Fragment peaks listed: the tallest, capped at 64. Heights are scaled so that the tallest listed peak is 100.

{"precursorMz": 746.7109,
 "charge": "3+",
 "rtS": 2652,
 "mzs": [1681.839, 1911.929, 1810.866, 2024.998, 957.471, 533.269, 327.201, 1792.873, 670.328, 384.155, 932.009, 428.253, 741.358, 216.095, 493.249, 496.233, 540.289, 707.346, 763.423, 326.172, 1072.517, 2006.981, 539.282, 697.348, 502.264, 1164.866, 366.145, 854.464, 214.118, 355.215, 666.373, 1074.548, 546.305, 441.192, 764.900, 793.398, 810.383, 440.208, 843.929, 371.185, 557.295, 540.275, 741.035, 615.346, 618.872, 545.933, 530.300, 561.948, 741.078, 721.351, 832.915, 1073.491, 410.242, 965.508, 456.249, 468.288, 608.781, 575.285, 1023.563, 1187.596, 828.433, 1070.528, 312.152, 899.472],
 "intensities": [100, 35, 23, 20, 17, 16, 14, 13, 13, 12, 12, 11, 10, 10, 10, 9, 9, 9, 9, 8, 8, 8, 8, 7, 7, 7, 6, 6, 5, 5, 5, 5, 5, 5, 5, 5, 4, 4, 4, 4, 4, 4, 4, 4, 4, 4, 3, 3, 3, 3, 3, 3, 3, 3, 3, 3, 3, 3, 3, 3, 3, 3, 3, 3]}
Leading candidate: VNLTEPGNDLISMLAHGEATR
Chance of being right: 99%
Mods: none; Precursor error: -0.1 ppm; Protein: Cytochrome p450 (CCNA_00061, A0A0H3C2M5); Organism: Caulobacter vibrioides
Fragment annotation: 1681.839 y16 | 1911.929 y18 | 1810.866 y17 | 2024.998 y19 | 533.269 y5 | 327.201 b3 | 1792.873 y17-H2O | 670.328 y6 | 384.155 PGND internal | 428.253 b4 | 741.358 y7 | 493.249 y9++ | 1072.517 y10 | 2006.981 y19-H2O | 539.282 b5-H2O | 854.464 y8 | 214.118 b2 | 371.185 y7++ | 557.295 b5 | 540.275 b5-NH3 | 741.035 p-NH3+++ | 832.915 y16-NH3++ | 410.242 b4-H2O | 456.249 NDLI internal

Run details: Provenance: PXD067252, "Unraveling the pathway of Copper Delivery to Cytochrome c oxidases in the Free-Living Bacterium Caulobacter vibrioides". The sample was prepared from Caulobacter vibrioides NA1000. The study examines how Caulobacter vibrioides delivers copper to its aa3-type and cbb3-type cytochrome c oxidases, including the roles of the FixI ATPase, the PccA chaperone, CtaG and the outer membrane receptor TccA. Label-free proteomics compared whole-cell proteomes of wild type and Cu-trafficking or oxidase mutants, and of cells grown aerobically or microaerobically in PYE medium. The sample: strain: NA1000; material: whole cells. The peptides result from digestion with trypsin. Instrument of acquisition: timsTOF Pro.